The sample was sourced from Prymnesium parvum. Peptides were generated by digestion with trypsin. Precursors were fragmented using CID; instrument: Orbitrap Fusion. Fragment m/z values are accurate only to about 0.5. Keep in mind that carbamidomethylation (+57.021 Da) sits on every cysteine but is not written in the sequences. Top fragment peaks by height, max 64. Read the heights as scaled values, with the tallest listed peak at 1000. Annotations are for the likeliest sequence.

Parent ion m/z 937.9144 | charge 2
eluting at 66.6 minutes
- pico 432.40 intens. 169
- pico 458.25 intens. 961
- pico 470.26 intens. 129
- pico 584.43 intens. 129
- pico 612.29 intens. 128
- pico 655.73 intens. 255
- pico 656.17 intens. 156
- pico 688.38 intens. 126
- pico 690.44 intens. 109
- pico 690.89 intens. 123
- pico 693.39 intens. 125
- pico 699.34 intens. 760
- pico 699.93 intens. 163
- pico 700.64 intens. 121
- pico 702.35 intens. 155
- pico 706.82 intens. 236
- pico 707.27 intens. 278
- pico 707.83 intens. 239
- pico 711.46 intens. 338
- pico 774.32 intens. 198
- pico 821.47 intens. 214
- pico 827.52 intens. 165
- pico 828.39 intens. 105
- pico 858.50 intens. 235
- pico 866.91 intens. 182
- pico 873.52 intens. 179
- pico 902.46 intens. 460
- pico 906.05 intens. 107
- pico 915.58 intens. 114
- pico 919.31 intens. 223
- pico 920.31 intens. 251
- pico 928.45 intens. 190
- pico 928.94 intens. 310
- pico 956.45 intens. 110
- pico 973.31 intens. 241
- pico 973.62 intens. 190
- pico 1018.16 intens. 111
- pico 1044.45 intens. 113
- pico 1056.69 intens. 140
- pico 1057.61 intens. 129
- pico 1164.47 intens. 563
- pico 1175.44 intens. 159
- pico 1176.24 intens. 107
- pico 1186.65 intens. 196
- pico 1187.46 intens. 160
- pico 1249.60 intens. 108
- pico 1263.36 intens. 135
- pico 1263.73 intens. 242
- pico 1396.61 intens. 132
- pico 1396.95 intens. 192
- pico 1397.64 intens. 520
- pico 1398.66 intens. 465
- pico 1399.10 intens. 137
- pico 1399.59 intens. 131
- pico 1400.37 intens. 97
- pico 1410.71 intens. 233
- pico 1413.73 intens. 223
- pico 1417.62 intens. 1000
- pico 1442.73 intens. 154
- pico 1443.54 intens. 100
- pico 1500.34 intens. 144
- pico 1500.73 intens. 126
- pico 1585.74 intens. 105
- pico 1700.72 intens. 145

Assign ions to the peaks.
458.25 [y4]; 702.35 [y6]; 902.46 [y8]; 1164.47 [y10]; 1263.73 [y11]; 1410.71 [y12]; 774.32 [y13²⁺]; 866.91 [y15²⁺]; 612.29 [b6]; 711.46 [b7]; 858.50 [b8]; 973.62 [b9]; 1044.45 [b10]; 1417.62 [b13]; 1585.74 [b15]; 1700.72 [b16]; 693.39 [b7-H2O]; 956.45 [b9-NH3]; 584.43 [a6]; 928.94 [precursor-H2O²⁺]

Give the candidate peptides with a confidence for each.
- AAGQHFVFDAEEDPADR (99%)

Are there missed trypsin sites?
Count: 0.

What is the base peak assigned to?
At m/z 1417.62 the ion is b13, which denotes the first 13 residues (AAGQHFVFDAEED), charge 1+.